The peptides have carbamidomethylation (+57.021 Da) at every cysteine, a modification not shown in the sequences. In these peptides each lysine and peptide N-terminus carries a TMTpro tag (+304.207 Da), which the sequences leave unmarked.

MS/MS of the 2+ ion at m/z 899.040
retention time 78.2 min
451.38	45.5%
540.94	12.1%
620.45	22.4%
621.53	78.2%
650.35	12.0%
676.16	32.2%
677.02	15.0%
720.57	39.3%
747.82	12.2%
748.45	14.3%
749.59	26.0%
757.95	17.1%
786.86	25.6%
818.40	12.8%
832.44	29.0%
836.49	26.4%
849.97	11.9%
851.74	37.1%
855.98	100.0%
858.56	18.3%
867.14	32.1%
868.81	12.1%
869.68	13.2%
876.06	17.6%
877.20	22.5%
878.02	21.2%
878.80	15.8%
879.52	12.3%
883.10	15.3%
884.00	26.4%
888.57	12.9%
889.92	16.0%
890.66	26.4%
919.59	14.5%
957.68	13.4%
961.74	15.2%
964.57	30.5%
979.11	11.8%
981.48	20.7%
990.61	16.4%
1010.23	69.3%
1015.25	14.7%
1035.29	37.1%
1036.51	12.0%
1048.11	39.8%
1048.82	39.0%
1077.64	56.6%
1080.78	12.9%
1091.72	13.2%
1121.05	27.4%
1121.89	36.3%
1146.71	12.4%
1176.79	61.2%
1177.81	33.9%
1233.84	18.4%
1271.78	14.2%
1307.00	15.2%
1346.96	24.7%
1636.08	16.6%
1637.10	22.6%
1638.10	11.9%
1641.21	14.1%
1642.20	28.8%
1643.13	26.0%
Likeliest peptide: SVEESAGLVGLK (very high)
Modifications: only the fixed ones | Calculated monoisotopic mass: 1796.0541 Da | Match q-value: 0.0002 | From protein: Protein FMC1 homolog (FMC1, Q96HJ9) | Position in protein: 90-101 | Organism: Homo sapiens | Measured neutral mass: 1796.065 Da | Stretches of unproven order: S1-E3
Explained peaks: {"y1+": 451.38, "y3+": 621.53, "y4+": 720.57, "y6+": 890.66, "y7+": 961.74, "y8+": 1048.82, "y9+": 1177.81, "b3+": 620.45, "b4+": 749.59, "b5+": 836.49, "b7+": 964.57, "b8+": 1077.64, "b9+": 1176.79, "b10+": 1233.84, "b11+": 1346.96, "b5-H2O+": 818.40, "a6+": 879.52}

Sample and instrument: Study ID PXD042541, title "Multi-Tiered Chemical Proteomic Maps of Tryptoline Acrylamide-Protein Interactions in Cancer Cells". The sample was obtained from Homo sapiens. Human cancer cells treated with alkynylated stereoprobes; labelled proteins enriched and analysed by multiplexed chemoproteomic LC-MS/MS on Orbitrap Fusion/Eclipse. The sample: strain: Ramos; material: cells. The proteins underwent trypsin digestion. Which fragmentation method? CID. Low-resolution MS/MS; allow 0.5 m/z on fragment masses.